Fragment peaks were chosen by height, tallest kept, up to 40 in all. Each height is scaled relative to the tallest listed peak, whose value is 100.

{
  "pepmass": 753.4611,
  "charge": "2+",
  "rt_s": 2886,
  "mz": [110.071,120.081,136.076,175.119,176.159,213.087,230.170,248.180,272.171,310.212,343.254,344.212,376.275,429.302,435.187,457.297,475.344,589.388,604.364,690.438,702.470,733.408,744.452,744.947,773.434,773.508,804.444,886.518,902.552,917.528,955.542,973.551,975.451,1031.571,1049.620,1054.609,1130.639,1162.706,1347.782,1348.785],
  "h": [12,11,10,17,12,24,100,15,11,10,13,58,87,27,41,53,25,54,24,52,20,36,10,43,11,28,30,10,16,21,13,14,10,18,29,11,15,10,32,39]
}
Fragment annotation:
376.275 → y1
475.344 → y2
589.388 → y3
702.470 → y4
773.508 → y5
902.552 → y6
1049.620 → y7
1162.706 → y8
344.212 → b1
457.297 → b2
604.364 → b3
733.408 → b4
804.444 → b5
917.528 → b6
1031.571 → b7
1130.639 → b8
429.302 → a2
744.452 → prec-18(2+)
744.947 → prec-17(2+)
120.081 → imm(F)
230.170 → intact tag
Shortlist: {"(tmt)-NIFEAINVK(tmt)": 0.99}
Calculated mass: 1504.9019 Da
Precursor mass error: +3.8 ppm
Matched intensity: 67%
Precursor neutral mass: 1504.908 Da
Order taken from the database: none

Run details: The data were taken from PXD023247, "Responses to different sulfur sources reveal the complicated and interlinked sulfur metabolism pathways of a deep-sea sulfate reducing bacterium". Organism: Oceanidesulfovibrio marinus. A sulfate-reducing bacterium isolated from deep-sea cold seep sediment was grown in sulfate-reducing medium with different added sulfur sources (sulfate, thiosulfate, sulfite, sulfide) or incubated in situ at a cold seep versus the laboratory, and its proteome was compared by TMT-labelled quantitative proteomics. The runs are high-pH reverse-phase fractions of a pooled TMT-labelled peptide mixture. Experimental condition: run type: fraction series; strain: CS1; material: cells. The protein sample was treated with trypsin for digestion. Mass spectrometer Q Exactive Plus, fragmentation HCD.